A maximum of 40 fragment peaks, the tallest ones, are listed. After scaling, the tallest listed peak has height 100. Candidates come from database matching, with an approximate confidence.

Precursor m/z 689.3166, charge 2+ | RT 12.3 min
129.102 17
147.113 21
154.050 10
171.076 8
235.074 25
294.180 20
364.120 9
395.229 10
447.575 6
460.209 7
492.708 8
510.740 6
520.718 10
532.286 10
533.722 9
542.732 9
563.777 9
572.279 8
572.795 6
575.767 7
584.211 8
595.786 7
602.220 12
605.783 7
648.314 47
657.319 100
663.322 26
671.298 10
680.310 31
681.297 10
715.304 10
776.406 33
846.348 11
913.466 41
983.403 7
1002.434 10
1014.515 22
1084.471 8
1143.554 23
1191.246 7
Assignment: SM[+15.9949]ETHIMHTFK
Estimated confidence: confident, 99%
Next best: none
Monoisotopic mass: 1376.6217 Da | Mass error: -2.2 ppm | Backbone bonds with an ion: 9 of 10 | From protein: Riboflavin kinase (RFK, Q969G6) | Taxon: Homo sapiens | Precursor neutral mass: 1376.619 Da
Explained peaks: precursor-CH4SO++ 657.319; y7 913.466; y6 776.406; precursor-H2O++ 680.310; y5 663.322; b2 235.074; y9 1143.554; y8 1014.515; y1 147.113; y2 294.180; y1-H2O 129.102; b5 602.220; b7 846.348; b6 715.304; y4 532.286; y3 395.229; b9-H2O++ 533.722; b9++ 542.732; y9-NH3++ 563.777; b3 364.120; b2-CH4SO 171.076; y9++ 572.279; b5-H2O 584.211; b8 983.403

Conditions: The sample is from Homo sapiens. The sample: run type: fraction series; strain: HEK293; material: cells; fraction: 15. Cleaved with trypsin. Dissociation method: HCD.